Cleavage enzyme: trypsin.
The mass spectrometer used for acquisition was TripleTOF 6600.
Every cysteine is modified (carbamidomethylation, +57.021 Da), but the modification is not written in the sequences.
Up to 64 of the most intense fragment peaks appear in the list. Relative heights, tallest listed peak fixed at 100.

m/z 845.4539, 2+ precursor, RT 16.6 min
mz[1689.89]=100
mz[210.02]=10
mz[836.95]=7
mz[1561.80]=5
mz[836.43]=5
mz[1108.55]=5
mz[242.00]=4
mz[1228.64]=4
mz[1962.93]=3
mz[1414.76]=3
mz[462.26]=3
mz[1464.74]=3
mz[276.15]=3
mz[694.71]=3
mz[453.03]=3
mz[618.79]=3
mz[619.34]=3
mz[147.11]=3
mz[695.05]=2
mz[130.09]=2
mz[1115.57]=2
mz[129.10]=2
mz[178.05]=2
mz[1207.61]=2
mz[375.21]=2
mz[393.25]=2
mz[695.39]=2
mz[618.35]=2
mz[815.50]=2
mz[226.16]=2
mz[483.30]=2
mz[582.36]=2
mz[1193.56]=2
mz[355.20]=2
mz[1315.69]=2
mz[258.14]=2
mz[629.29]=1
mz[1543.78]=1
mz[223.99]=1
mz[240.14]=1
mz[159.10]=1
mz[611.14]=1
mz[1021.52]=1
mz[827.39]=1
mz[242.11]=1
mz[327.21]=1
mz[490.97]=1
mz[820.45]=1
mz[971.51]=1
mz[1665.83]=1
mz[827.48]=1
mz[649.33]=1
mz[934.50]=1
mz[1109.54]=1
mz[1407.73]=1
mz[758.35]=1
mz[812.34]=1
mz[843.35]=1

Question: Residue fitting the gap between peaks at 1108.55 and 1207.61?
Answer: Spacing 99.06 -> valine (V), residue mass 99.07.

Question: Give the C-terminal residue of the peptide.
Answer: Residue: lysine (K).

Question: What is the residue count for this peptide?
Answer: The peptide is 17 residues long.

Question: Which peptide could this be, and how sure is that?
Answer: KPGSIVSSNTSGISVEK
ID confidence: 99%
Other candidates: -

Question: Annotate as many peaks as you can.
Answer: y1-H2O (129.10) | y1 (147.11) | b2 (226.16) | int PGS (242.11) | y2-H2O (258.14) | y2 (276.15) | y4 (462.26) | b5 (483.30) | b6 (582.36) | y8 (820.45) | precursor-NH3++ (836.95) | y9 (934.50) | b10 (971.51) | y10 (1021.52) | y11 (1108.55) | b12 (1115.57) | y12 (1207.61) | b13 (1228.64) | b14 (1315.69) | y14 (1407.73) | b15 (1414.76) | y15 (1464.74) | b16 (1543.78) | y16 (1561.80) | precursor (1689.89)

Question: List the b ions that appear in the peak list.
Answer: b2, b5, b6, b10, b12, b13, b14, b15 and b16.

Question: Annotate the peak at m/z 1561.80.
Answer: The peak at m/z 1561.80 comes from y16, that is, the last 16 residues (PGSIVSSNTSGISVEK), charge 1+.